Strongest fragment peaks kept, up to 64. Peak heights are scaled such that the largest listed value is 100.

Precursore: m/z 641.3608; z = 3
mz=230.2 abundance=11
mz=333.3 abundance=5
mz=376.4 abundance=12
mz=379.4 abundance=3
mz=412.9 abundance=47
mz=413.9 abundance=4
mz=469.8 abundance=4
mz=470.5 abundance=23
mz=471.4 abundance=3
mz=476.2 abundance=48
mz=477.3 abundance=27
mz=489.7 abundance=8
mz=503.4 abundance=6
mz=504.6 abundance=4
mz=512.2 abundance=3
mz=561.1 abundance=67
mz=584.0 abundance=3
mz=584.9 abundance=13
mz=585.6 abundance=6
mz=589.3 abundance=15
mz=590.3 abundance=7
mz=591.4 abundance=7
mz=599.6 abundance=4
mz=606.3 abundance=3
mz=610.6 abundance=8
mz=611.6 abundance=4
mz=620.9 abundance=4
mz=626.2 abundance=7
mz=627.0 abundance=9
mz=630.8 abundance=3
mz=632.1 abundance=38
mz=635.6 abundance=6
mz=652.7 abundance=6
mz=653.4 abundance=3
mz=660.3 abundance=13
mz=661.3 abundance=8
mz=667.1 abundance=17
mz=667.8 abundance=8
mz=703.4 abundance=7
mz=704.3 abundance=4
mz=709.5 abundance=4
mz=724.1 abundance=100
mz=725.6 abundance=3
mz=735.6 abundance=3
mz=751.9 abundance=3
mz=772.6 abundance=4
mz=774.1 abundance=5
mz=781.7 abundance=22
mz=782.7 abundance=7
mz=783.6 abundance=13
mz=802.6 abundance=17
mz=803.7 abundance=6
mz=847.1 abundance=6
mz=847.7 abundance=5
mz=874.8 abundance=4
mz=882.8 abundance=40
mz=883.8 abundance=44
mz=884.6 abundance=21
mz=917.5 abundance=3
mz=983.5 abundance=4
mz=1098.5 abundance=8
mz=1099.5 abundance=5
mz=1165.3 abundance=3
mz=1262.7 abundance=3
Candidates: {"[+229.1629]-MDLAPPEDVLLTK[+229.1629] with a sodium ion in place of a proton (+21.982 Da) (unlocalised)": "fairly high"}
Species: Mus musculus
Neutral mass: 1921.061 Da
Ions assigned: 376.4 y1 | 477.3 y2 | 703.4 y4 | 802.6 y5 | 470.5 y6^2 | 1262.7 y9 | 632.1 y9^2 | 724.1 y11^2 | 781.7 y12^2 | 476.2 b2 | 589.3 b3 | 660.3 b4 | 983.5 b7 | 561.1 b8^2 | 610.6 b9^2 | 667.1 b10^2 | 774.1 b12^2 | 333.3 a1 | 803.7 y5 13C

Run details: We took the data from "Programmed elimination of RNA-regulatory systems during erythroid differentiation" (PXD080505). The study's record names Homo sapiens and Mus musculus. The sample: material: sorted blood reticulocytes; method: TMT multiplexed, SPS-MS3 with FAIMS; fraction: BPRP fraction 05. Peptides were produced with trypsin as the protease. For these spectra the fragmentation method was CID. MS2 resolution: low (0.5 m/z tolerance).